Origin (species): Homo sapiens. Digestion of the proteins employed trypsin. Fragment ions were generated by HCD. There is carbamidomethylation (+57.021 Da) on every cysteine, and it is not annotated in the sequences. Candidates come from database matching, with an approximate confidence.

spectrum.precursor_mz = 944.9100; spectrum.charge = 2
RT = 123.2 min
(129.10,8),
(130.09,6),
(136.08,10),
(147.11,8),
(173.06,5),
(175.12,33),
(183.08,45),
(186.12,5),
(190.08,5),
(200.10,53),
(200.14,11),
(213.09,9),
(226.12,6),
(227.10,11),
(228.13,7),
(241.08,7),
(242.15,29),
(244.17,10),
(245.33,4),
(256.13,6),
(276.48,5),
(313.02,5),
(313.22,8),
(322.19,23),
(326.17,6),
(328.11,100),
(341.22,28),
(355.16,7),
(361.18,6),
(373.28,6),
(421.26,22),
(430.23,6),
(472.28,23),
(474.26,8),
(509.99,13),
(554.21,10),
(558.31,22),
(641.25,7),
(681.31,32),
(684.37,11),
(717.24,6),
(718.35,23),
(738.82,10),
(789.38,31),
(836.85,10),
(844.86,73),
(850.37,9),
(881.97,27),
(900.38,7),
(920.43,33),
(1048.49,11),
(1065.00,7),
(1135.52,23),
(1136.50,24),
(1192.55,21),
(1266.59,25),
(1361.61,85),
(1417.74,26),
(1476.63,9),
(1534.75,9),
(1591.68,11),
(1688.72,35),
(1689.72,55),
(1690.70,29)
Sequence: AQPDDPESQMACHVFR isolated at M+1 (probable)
Mods: only the fixed ones
Formula: C78H118N24O27S2
Theoretical neutral mass: 1886.8040 Da
Matched intensity: 64%
Protein match: TBC1 domain family member 4 (TBC1D4, O60343)
Protein positions: 145-160
Annotation: 175.12 -> y1 | 183.08 -> b2-NH3 | 200.10 -> b2 | 213.09 -> int. PD | 226.12 -> int. QP | 227.10 -> int. PE | 322.19 -> y2 | 328.11 -> int. PDD | 421.26 -> y3 | 554.21 -> int. PDDPE | 558.31 -> y4 | 641.25 -> int. PDDPES | 681.31 -> y11 2+ | 718.35 -> y5 | 738.82 -> y12 2+ | 789.38 -> y6 | 844.86 -> y14 2+ | 900.38 -> y15-NH3 2+ | 920.43 -> y7 | 1048.49 -> y8 | 1135.52 -> y9 | 1361.61 -> y11 | 1476.63 -> y12 | 1591.68 -> y13 | 1688.72 -> y14 | 1689.72 -> y14 13C